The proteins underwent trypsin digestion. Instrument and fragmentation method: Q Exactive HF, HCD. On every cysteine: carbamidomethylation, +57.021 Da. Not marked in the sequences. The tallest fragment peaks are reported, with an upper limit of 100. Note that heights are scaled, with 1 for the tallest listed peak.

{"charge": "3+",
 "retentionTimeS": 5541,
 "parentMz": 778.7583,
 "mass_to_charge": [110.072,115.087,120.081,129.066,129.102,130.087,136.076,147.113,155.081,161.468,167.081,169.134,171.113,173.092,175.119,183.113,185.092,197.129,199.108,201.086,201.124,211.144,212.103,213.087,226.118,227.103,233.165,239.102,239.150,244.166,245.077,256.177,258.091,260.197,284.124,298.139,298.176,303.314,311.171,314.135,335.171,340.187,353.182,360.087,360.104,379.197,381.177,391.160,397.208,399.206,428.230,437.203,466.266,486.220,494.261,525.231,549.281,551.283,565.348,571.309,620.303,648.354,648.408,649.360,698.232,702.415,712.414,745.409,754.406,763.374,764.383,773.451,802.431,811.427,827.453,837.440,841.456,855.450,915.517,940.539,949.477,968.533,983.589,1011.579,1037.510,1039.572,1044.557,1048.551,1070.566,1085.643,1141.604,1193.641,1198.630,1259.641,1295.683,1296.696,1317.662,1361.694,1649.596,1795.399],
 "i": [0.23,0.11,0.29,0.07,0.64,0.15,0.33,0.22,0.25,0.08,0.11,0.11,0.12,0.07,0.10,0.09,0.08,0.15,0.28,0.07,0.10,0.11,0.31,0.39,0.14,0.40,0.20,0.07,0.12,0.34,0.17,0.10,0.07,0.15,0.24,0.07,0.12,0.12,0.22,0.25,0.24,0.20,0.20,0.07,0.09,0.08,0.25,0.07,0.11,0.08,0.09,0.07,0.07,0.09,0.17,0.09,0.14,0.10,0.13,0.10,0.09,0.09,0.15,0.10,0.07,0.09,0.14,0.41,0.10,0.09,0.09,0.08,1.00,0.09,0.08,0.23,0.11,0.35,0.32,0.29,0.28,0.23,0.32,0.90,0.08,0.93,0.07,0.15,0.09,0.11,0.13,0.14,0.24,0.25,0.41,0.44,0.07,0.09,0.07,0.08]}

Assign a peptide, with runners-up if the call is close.
VRLPCQTLAPGPELGPSTAELK
Conf.: 99%

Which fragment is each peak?
120.08 b2-NH3++, 129.10 y1-H2O, 130.09 y1-NH3, 147.11 y1, 226.12 internal APG, 239.15 b2-NH3, 256.18 b2, 260.20 y2, 284.12 internal GPE, 340.19 internal PEL, 381.18 internal PGPE, 397.21 internal GPEL, 428.23 b7++, 486.22 internal PSTAE, 494.26 internal PGPEL, 551.28 internal PGPELG, 571.31 y11++, 648.35 y6, 745.41 y7, 754.41 b6, 802.43 y8, 827.45 a7, 837.44 b7-H2O, 855.45 b7, 915.52 y9, 940.54 a8, 968.53 b8, 1011.58 a9, 1039.57 b9, 1044.56 y10, 1141.60 y11, 1193.64 b11, 1198.63 y12, 1295.68 y13, 1296.70 y13 M+1